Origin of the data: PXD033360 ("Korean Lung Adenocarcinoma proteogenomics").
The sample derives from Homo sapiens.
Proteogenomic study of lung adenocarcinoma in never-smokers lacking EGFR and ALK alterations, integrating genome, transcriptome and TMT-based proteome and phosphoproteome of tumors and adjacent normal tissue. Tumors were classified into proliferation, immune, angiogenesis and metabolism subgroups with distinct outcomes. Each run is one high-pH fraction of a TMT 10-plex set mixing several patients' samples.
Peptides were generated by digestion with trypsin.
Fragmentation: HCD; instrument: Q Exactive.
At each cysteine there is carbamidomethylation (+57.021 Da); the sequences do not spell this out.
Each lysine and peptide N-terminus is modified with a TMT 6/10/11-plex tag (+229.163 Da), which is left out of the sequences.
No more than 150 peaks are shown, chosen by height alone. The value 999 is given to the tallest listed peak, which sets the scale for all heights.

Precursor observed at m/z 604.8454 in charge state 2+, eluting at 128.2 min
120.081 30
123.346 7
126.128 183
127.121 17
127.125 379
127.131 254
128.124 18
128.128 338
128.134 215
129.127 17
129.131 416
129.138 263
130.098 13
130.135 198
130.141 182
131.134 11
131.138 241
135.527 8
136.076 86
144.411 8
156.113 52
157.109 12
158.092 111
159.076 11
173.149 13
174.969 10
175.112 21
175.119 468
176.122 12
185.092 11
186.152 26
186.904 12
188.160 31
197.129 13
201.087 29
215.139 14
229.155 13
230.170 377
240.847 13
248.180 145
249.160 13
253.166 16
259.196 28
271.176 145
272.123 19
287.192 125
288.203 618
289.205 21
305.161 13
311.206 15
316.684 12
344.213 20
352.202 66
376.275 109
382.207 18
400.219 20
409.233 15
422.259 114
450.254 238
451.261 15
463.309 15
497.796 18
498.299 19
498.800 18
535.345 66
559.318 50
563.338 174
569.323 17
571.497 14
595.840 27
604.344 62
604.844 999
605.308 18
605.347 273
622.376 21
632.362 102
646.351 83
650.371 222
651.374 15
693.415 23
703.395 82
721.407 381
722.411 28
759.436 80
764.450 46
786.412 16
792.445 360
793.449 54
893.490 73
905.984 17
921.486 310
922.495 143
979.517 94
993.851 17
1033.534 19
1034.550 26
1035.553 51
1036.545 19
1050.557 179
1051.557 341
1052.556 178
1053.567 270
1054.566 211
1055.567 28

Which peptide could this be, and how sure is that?
GYISAAELR, probability 99%

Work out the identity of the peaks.
reporter 126.13, reporter 127.12, reporter 127.13, reporter 127.13, reporter 128.12, reporter 128.13, reporter 128.13, reporter 129.13, reporter 129.13, reporter 129.14, reporter 130.14, reporter 130.14, reporter 131.13, reporter 131.14, immonium Y 136.08, y1-H2O 157.11, y1-NH3 158.09, int(SA) 159.08, y1 175.12, y1 13C 176.12, int(AE) 201.09, cleaved tag 230.17, a1 259.20, y2-NH3 271.18, int(AAE) 272.12, b1 287.19, y2 288.20, y2 13C 289.21, y3-NH3 400.22, a2 422.26, b2 450.25, b2 13C 451.26, a3 535.35, y5 559.32, b3 563.34, precursor-H2O++ 595.84, precursor++ 604.84, precursor++ 13C 605.35, a4 622.38, b4-H2O 632.36, y6 646.35, b4 650.37, b4 13C 651.37, a5 693.42, b5-H2O 703.40, b5 721.41, b5 13C 722.41, y7 759.44, a6 764.45, b6 792.45, b6 13C 793.45, a7 893.49, b7 921.49, b7 13C 922.50